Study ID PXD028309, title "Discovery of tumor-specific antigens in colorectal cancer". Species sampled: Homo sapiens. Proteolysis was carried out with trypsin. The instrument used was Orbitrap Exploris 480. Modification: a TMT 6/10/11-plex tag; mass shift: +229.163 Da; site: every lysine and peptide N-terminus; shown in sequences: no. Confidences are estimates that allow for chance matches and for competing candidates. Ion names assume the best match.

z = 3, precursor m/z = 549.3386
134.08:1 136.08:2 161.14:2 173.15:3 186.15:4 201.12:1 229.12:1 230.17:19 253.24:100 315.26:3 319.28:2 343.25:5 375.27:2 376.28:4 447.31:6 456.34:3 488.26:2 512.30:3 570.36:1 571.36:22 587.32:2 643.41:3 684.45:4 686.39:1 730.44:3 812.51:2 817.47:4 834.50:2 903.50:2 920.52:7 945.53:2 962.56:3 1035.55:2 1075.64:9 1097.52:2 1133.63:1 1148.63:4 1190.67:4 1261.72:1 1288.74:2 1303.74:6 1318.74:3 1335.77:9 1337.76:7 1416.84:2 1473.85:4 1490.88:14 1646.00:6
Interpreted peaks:
m/z 230.17: intact tag
m/z 315.26: a_1
m/z 343.25: b_1
m/z 376.28: y_1
m/z 447.31: y_2
m/z 456.34: b_2
m/z 571.36: b_3
m/z 587.32: y_9-17^2+
m/z 643.41: y_4-17
m/z 684.45: b_4
m/z 730.44: y_5-17
m/z 812.51: b_5
m/z 817.47: y_6-17
m/z 834.50: y_6
m/z 945.53: y_7-17
m/z 962.56: y_7
m/z 1075.64: y_8
m/z 1190.67: y_9
m/z 1646.00: precursor
First choice: LLDIQSSGRAK (99%)
Mods: only the fixed ones | Formula: C66[13C]8H130N18[15N]2O21 | Calculated mass: 1644.9928 Da | Matched intensity: 36% | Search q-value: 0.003 | Observed mass: 1644.994 Da | Specificity: one end was not made by the enzyme